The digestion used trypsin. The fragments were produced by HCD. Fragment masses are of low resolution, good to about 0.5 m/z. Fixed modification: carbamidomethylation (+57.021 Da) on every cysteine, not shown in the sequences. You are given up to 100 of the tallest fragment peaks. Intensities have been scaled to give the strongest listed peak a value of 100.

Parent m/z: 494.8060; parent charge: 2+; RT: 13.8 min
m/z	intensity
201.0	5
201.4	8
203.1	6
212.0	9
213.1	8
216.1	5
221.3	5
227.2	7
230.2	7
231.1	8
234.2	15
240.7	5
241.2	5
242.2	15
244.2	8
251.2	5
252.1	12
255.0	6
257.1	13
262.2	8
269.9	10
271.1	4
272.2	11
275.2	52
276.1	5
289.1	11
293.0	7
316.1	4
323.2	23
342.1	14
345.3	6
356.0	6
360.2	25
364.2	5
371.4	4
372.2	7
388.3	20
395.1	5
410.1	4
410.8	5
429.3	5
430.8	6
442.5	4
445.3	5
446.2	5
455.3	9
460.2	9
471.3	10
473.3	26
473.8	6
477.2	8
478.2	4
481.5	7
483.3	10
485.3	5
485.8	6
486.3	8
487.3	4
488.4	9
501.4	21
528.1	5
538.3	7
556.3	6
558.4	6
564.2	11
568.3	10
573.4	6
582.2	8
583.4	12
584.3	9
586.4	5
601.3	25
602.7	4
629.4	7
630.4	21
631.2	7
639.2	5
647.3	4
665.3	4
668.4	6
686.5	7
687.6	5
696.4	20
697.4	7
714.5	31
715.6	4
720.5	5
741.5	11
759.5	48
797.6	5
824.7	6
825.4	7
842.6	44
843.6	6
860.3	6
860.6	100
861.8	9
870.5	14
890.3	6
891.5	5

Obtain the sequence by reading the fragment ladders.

The precursor ion (m/z 494.8060, charge 2+) has a neutral mass of 987.597 Da.

We read the y series from the C-terminus, starting from water plus a proton (19.018):
y2 275.2: +256.2 = possibly K/Q + K/Q
y3 388.3: +113.1 = L/I
y4 501.4: +113.1 = L/I
y5 630.4: +129.0 = E
y6 759.5: +129.1 = E
y7 860.6: +101.1 = T
Delta (MH+ - last y): 128.0 = K/Q

We read the b series from the N-terminus, starting from a proton (1.007):
b2 230.2: +229.2 = perhaps D + N, or K/Q + T (order unknown)
b4 488.4: +258.2 = possibly E + E
b5 601.3: +112.9 = L/I
b6 714.5: +113.2 = L/I
b7 842.6: +128.1 = K/Q
What remains between the final b ion and the whole peptide (MH+, less water)? 128.0 = K/Q

KTEELLKK is the matched peptide, and its calculated mass is 987.596 Da. The masses do not tell L from I or K from Q, so that choice is not read from the ladders.

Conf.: 99%
Annotation: 275.2: y2+ | 388.3: y3+ | 501.4: y4+ | 630.4: y5+ | 759.5: y6+ | 860.6: y7+ | 230.2: b2+ | 488.4: b4+ | 601.3: b5+ | 714.5: b6+ | 842.6: b7+ | 257.1: y2-H2O+ | 741.5: y6-H2O+ | 342.1: b3-NH3+ | 471.3: b4-NH3+ | 696.4: b6-H2O+ | 631.2: y5+ isotope | 715.6: b6+ isotope | 861.8: y7+ isotope